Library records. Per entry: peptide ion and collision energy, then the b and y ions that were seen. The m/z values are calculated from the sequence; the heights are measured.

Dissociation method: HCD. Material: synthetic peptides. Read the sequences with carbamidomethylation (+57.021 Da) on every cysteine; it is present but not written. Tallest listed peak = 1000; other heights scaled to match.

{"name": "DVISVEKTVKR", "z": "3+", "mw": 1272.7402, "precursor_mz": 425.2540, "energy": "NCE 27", "mz": [175.119, 215.103, 252.169, 303.214, 316.216, 328.187, 380.737, 402.282, 415.219, 430.272, 473.788, 503.330, 530.330, 579.864, 631.425, 760.468, 859.536, 946.568], "height": [40, 146, 3, 11, 17, 11, 44, 18, 2, 114, 642, 71, 1000, 7, 62, 76, 28, 19], "annotation": ["y1", "b2", "y4++", "y2", "y5++", "b3", "y6++", "y3", "b4", "y7++", "y8++", "y4", "y9++", "y10++", "y5", "y6", "y7", "y8"]}

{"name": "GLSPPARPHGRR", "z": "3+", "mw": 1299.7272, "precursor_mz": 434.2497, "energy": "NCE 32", "mz": [171.113, 175.119, 258.145, 425.249, 473.776, 522.302, 565.818, 622.353, 622.360], "height": [274, 333, 70, 29, 1000, 633, 450, 40, 40], "annotation": ["b2", "y1", "b3", "y7++", "y8++", "y9++", "y10++", "y5", "y11++"]}

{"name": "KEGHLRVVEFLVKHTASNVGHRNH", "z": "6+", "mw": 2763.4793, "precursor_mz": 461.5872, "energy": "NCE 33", "mz": [156.077, 213.614, 226.616, 258.145, 270.120, 282.143, 307.187, 310.654, 315.166, 350.201, 360.188, 361.209, 410.534, 410.743, 417.210, 426.221, 453.233, 460.277, 460.726, 486.255, 496.244, 523.950, 524.799, 546.768, 563.280, 572.973, 598.333, 615.298, 620.301, 654.875, 679.345, 704.409, 719.370, 728.879, 833.413, 991.482, 1048.590, 1092.529], "height": [1000, 24, 10, 19, 54, 82, 15, 141, 11, 62, 106, 64, 246, 102, 75, 169, 106, 139, 284, 142, 180, 92, 465, 348, 140, 33, 240, 337, 391, 42, 70, 22, 51, 22, 25, 32, 21, 26], "annotation": ["y1", "y3++", "b4++", "b2", "y2", "y4++", "b8+++", "y5++", "b3", "b9+++", "y6++", "b6++", "y11+++", "b7++", "y7++", "y3", "y12+++", "b8++", "y8++", "y13+++", "y9++", "y14+++", "b9++", "y10++", "y4", "y15+++", "b10++", "y11++", "y5", "b11++", "y12++", "b12++", "y6", "y13++", "y7", "y9", "b9", "y10"]}

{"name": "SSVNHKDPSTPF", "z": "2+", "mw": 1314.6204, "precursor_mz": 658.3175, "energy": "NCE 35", "mz": [166.086, 175.071, 263.139, 274.140, 364.187, 384.685, 388.183, 433.212, 476.728, 521.751, 525.242, 527.252, 548.271, 653.337, 768.363, 791.393, 865.416, 928.452, 952.448, 1042.495, 1053.496], "height": [20, 30, 1000, 9, 44, 12, 14, 23, 5, 3, 109, 12, 11, 80, 153, 14, 30, 11, 11, 6, 49], "annotation": ["y1", "b2", "y2", "b3", "y3", "b7++", "b4", "b8++", "b9++", "y9++", "b5", "b10++", "y5", "b6", "b7", "y7", "b8", "y8", "b9", "y9", "b10"]}

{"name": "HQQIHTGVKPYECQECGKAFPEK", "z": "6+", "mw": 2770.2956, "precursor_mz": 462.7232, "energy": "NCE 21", "mz": [147.113, 187.108, 276.155, 373.208, 388.719, 430.563, 468.734, 473.577, 526.921, 533.255, 569.607, 591.314, 612.621, 709.862, 776.430, 789.878], "height": [69, 152, 51, 414, 195, 126, 1000, 274, 376, 469, 254, 90, 106, 60, 40, 36], "annotation": ["y1", "y3++", "y2", "y3", "y7++", "b11+++", "y8++", "b12+++", "b13+++", "y9++", "b14+++", "y5", "b15+++", "b12++", "y7", "b13++"]}

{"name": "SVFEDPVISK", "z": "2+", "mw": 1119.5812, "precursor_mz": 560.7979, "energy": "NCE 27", "mz": [147.113, 187.108, 234.145, 329.692, 334.176, 347.229, 446.297, 463.219, 467.748, 517.282, 543.350, 578.246, 658.377, 774.367, 787.420, 887.451, 934.488, 974.483], "height": [15, 321, 65, 3, 50, 41, 6, 13, 408, 12, 247, 15, 271, 10, 284, 11, 1000, 3], "annotation": ["y1", "b2", "y2", "y6++", "b3", "y3", "y4", "b4", "y8++", "y9++", "y5", "b5", "y6", "b7", "y7", "b8", "y8", "b9"]}

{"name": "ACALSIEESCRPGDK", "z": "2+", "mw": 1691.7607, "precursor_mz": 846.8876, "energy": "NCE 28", "mz": [147.113, 232.075, 262.140, 303.112, 416.214, 503.228, 539.235, 572.315, 595.777, 616.312, 639.284, 639.293, 695.835, 731.354, 732.346, 745.355, 773.835, 811.369, 819.378, 948.420, 1077.463, 1190.547, 1277.561, 1277.579, 1390.663, 1461.700, 1546.662], "height": [79, 322, 10, 851, 289, 93, 11, 69, 43, 32, 160, 160, 205, 272, 128, 15, 30, 151, 280, 326, 684, 431, 1000, 1000, 208, 178, 75], "annotation": ["y1", "b2", "y2", "b3", "y4", "b5", "y9++", "y5", "y10++", "b6", "b11++", "y11++", "y12++", "y13++", "y6", "b7", "b14++", "y14++", "y7", "y8", "y9", "y10", "b11", "y11", "y12", "y13", "b14"]}

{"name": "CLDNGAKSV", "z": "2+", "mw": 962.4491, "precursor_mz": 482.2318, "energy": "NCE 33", "mz": [118.086, 205.118, 274.122, 333.213, 389.149, 461.272, 575.315, 690.342, 803.426], "height": [444, 707, 491, 621, 376, 463, 344, 1000, 351], "annotation": ["y1", "y2", "b2", "y3", "b3", "y5", "y6", "y7", "y8"]}

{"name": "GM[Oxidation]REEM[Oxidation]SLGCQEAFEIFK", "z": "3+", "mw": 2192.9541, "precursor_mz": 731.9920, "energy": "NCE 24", "mz": [147.113, 294.181, 407.265, 427.163, 483.705, 536.308, 586.276, 592.231, 614.787, 671.329, 683.376, 714.845, 720.781, 754.413, 756.300, 766.286, 883.456, 966.402, 995.456, 1011.515, 1023.423, 1171.545, 1183.454, 1228.567], "height": [295, 289, 95, 240, 336, 198, 292, 220, 160, 103, 386, 151, 192, 530, 108, 160, 643, 497, 139, 459, 395, 233, 107, 1000], "annotation": ["y1", "y2", "y3", "b7++", "b8++", "y4", "y9++", "b10++", "y10++", "y11++", "y5", "y12++", "b12++", "y6", "b13++", "b6", "y7", "b8", "y16++", "y8", "b9", "y9", "b10", "y10"]}